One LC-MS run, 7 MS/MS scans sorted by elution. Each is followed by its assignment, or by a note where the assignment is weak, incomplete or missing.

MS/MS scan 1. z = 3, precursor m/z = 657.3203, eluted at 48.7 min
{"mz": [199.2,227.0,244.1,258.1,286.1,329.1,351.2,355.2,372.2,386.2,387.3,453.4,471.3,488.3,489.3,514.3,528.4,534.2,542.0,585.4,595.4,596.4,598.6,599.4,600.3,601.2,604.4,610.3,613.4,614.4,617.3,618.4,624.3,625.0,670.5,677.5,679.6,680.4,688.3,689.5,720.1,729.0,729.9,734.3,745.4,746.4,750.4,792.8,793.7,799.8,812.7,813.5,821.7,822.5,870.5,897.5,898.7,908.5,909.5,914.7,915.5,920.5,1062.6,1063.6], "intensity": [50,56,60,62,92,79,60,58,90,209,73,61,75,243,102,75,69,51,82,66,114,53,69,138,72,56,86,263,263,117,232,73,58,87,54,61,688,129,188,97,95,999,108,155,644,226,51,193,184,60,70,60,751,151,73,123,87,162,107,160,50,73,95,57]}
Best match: not identified
Observed mass: 1968.939 Da

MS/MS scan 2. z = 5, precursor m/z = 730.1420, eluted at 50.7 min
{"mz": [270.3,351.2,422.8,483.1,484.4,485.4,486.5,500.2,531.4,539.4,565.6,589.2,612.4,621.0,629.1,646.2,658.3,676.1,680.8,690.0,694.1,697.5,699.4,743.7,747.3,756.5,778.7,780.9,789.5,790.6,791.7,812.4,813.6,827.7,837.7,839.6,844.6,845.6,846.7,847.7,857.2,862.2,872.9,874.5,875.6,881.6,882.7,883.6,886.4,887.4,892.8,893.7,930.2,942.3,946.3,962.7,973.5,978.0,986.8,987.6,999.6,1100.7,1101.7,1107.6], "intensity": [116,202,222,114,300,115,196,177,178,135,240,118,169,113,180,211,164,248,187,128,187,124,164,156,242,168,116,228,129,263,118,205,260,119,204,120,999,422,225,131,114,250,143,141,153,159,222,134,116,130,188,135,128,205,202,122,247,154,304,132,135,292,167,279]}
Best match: LRVDKNSWQEGDTYAC[Carbamidomethyl]VVM[Oxidation]HEALHN[Deamidated]HYTQK
Assignment confidence: 0.80
Lower-ranked matches: LRVDKNSWQEGDTYAC[Carbamidomethyl]VVM[Oxidation]HEALHNHYTQ[Deamidated]K, probability 0.05
Observed mass: 3645.674 Da
Annotation, taking the likeliest candidate: 539.4 y4, 978.0 y16²⁺, 270.3 b2, 484.4 b4, 612.4 b5, 813.6 b7, 999.6 b8, 882.7 b15²⁺, 962.7 b16²⁺, 351.2 b3-H2O, 629.1 b10²⁺ or y15³⁺, 485.4 b4+i

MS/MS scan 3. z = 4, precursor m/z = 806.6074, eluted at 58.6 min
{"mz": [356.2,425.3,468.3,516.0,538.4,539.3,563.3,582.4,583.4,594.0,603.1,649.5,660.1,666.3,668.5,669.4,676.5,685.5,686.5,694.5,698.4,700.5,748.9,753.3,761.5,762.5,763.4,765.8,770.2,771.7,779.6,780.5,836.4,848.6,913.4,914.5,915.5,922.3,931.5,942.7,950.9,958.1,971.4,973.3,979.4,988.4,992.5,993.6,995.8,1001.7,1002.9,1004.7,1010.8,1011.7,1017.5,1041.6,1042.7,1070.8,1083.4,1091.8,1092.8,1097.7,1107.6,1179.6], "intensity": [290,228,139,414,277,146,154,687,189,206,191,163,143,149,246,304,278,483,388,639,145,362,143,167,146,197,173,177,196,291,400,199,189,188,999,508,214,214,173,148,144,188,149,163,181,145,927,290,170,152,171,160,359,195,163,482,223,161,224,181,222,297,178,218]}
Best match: ARQPESEDKYGTTTSQLDADGSYFLYSR with a calcium ion in place of two protons (+37.947 Da) (unlocalised)
Assignment confidence: 0.90
Observed mass: 3222.400 Da
Annotation: 425.3 y3, 538.4 y4, 685.5 y5, 848.6 y6, 468.3 y7²⁺, 992.5 y8, 1107.6 y9, 666.3 y11²⁺, 931.5 y16²⁺, 1010.8 y18²⁺, 356.2 b3, 582.4 b5, 669.4 b6, 913.4 b8, 1041.6 b9, 603.1 b10²⁺, 583.4 b5+i, 914.5 b8+i, 993.6 y8+i, 1042.7 b9+i

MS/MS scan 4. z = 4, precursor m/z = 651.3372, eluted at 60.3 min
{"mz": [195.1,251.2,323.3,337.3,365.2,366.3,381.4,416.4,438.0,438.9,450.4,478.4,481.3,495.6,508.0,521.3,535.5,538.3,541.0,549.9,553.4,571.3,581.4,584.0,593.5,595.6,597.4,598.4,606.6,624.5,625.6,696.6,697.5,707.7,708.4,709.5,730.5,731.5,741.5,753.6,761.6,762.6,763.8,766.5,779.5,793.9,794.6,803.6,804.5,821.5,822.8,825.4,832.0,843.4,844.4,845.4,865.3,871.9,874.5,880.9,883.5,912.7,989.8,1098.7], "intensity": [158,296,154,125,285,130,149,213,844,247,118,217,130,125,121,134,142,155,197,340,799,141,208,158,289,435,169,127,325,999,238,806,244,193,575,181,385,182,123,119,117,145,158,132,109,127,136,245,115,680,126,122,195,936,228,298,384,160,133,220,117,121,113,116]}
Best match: AVGHLDDLPGTLSDLSDLHAHKLR, carrying a sodium ion in place of a proton (+21.982 Da) at an undetermined site
Assignment confidence: 0.90
Observed mass: 2601.320 Da
Annotation: 416.4 y3, 553.4 y4, 624.5 y5, 761.6 y6, 381.4 y6²⁺, 874.5 y7, 438.0 y7²⁺, 495.6 y8²⁺, 595.6 y10²⁺, 696.6 y12²⁺, 803.6 y14²⁺, 832.0 y15²⁺, 365.2 b4, 478.4 b5, 593.5 b6, 730.5 b7, 843.4 b8, 1098.7 b11, 549.9 b11²⁺, 606.6 b12²⁺, 707.7 b14²⁺, 865.3 b17²⁺, 825.4 b8-H2O, 597.4 b12-H2O²⁺, 912.7 b18-H2O²⁺, 337.3 a4, 450.4 a5, 625.6 y5+i, 731.5 b7+i, 844.4 b8+i

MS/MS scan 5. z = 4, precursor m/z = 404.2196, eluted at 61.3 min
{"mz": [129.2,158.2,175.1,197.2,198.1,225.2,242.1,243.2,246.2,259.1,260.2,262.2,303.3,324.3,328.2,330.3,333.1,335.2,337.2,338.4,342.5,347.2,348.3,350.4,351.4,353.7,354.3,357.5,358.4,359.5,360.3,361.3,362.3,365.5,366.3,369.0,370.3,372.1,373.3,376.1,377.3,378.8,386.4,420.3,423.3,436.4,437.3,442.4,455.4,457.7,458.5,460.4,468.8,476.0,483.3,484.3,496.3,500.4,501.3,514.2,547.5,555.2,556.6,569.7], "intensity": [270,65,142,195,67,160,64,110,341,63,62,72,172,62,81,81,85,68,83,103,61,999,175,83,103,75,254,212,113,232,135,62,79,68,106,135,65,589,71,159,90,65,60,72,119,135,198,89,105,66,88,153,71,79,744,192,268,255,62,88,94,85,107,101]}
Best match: KIEEIKDFLLTAR plus a calcium ion in place of two protons (+37.947 Da), site not determined
Assignment confidence: 0.90
Observed mass: 1612.849 Da
Annotation: 175.1 y1, 246.2 y2, 347.2 y3, 460.4 y4, 437.3 y7²⁺, 158.2 y1-NH3, 225.2 b2-NH3, 483.3 b4-NH3, 484.3 b4-NH3+i

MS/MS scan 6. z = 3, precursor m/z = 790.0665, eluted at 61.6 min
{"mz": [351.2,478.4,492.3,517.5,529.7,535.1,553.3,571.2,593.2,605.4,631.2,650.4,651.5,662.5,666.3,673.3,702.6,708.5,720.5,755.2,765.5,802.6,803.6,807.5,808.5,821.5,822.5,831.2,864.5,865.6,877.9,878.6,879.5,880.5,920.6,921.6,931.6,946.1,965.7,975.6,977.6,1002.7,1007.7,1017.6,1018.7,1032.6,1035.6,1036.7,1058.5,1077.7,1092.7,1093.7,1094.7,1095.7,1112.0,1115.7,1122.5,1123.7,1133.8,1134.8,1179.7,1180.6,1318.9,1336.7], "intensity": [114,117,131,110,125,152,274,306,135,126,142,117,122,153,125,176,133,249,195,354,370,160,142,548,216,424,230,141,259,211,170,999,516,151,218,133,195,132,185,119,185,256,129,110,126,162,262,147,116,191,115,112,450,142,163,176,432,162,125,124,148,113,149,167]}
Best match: AVGHLD[Carbamidomethyl]DLPGTLSDLSDLHAHK
Assignment confidence: 0.40
Lower-ranked matches: AVGHLDD[Carbamidomethyl]LPGTLSDLSDLHAHK, probability 0.20; [Carbamidomethyl]-AVGHLDDLPGTLSDLSDLHAHK, probability 0.10
Observed mass: 2367.178 Da
Annotation, taking the likeliest candidate: 492.3 y4, 605.4 y5, 720.5 y6, 807.5 y7, 920.6 y8, 1035.6 y9, 1122.5 y10, 1336.7 y12, 802.6 y15²⁺, 946.1 y17²⁺, 1002.7 y18²⁺, 478.4 b5, 650.4 b6, 765.5 b7, 878.6 b8, 975.6 b9, 1032.6 b10, 1133.8 b11, 1007.7 b19²⁺, 1112.0 b21²⁺, 1017.6 y9-H2O, 1115.7 b11-H2O, 808.5 y7+i, 879.5 b8+i, 921.6 y8+i, 1036.7 y9+i, 1123.7 y10+i

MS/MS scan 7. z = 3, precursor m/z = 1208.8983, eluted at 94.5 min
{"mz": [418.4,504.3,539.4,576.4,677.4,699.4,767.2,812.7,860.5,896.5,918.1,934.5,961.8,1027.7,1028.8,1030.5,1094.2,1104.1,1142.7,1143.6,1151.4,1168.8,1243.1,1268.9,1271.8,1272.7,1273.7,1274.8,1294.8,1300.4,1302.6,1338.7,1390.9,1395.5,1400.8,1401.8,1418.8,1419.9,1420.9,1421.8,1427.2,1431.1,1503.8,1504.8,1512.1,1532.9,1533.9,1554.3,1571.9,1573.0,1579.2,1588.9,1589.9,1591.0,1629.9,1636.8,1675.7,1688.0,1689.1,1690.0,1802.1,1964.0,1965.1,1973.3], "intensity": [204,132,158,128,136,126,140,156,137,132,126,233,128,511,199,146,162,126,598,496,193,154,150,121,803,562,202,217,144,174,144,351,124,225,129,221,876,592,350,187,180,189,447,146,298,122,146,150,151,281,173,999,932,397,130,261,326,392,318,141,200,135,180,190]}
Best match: FQSSAVM[Oxidation]ALQEAC[Carbamidomethyl]EAYLVGLFEDTNLC[Carbamidomethyl]AIHAK with a sodium ion in place of a proton (+21.982 Da); the site is not settled
Assignment confidence: 0.40
Observed mass: 3623.673 Da
Annotation: 539.4 y5, 699.4 y6, 812.7 y7, 1027.7 y9, 1142.7 y10, 1271.8 y11, 1418.8 y12, 1588.9 y14, 1688.0 y15, 1964.0 y17, 1675.7 y30²⁺, 1104.1 b20²⁺, 1400.8 y12-H2O, 1401.8 y12-NH3, 1571.9 y14-NH3, 504.3 b5-NH3, 934.5 b9-NH3, 1168.8 b21-H2O²⁺, 1028.8 y9+i, 1143.6 y10+i, 1272.7 y11+i, 1419.9 y12+i, 1589.9 y14+i, 1689.1 y15+i, 1965.1 y17+i

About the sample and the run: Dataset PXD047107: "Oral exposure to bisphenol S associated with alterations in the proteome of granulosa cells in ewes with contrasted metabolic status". This one is from Ovis aries. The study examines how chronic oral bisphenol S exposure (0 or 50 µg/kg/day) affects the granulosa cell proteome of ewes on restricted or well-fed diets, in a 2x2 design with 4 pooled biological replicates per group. Recorded for this sample: strain: Ile-de-France; material: granulosa cells from preovulatory follicles; fraction: gel band 4. Protein digestion was performed with trypsin. These spectra were measured on LTQ Orbitrap Velos. Fragments were measured at unit resolution, so match them within 0.5 m/z.